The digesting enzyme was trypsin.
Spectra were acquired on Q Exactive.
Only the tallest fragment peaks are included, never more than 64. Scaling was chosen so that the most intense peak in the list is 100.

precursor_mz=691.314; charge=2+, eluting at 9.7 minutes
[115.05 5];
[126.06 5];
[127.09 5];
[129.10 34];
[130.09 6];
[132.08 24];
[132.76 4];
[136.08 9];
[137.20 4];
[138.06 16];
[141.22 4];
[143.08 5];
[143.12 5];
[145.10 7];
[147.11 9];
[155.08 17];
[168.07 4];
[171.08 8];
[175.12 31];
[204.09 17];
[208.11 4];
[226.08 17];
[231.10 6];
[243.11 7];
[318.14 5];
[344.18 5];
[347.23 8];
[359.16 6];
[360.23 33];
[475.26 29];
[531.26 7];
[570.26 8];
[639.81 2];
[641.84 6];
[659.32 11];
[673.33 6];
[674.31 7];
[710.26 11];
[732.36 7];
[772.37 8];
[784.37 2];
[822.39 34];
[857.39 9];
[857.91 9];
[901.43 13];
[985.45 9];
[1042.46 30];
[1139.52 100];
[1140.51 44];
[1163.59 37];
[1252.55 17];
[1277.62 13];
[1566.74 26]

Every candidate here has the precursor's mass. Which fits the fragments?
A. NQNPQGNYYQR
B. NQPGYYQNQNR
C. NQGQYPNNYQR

B, that is, NQPGYYQNQNR. A count of matched b and y ions gives 4 for A, 9 for B and 4 for C.

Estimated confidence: almost certain
Explained peaks: 1139.52: y9+, 822.39: y6+, 175.12: y1+, 1042.46: y8+, 226.08: b2-NH3+, 659.32: y5+, 985.45: y7+, 136.08: immonium Y, 570.26: y9++, 243.11: b2+, 531.26: y4+, 318.14: int PGY